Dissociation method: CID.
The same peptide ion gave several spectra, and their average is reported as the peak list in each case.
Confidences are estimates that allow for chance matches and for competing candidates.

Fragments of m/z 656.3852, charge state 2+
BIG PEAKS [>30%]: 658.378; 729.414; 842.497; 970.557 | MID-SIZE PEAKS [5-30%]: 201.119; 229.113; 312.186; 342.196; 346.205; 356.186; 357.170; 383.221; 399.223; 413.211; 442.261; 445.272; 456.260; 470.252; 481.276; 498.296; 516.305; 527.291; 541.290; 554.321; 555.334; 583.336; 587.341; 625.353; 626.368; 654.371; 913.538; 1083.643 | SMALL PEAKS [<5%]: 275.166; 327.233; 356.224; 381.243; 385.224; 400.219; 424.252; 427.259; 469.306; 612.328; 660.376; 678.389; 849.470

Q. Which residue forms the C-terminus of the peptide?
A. K, that is, lysine.

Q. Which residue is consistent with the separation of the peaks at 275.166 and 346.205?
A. It works out to 71.039, which fits alanine (A) (residue mass 71.037).

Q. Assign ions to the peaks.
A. 729.414 [y9] | 970.557 [y12] | 842.497 [y10] | 658.378 [y8] | 470.252 [b5] | 587.341 [y7] | 399.223 [b4] | 913.538 [y11] | 516.305 [y6] | 346.205 [y4] | 229.113 [b2] | 445.272 [y5] | 201.119 [a2] | 442.261 [a5] | 626.368 [a7] | 342.196 [b3] | 555.334 [a6] | 1083.643 [y13] | 654.371 [b7] | 583.336 [b6] | 275.166 [y3] | 849.470 [b10-H2O]

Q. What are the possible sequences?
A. DLIGALAAAAVAAGK 0.99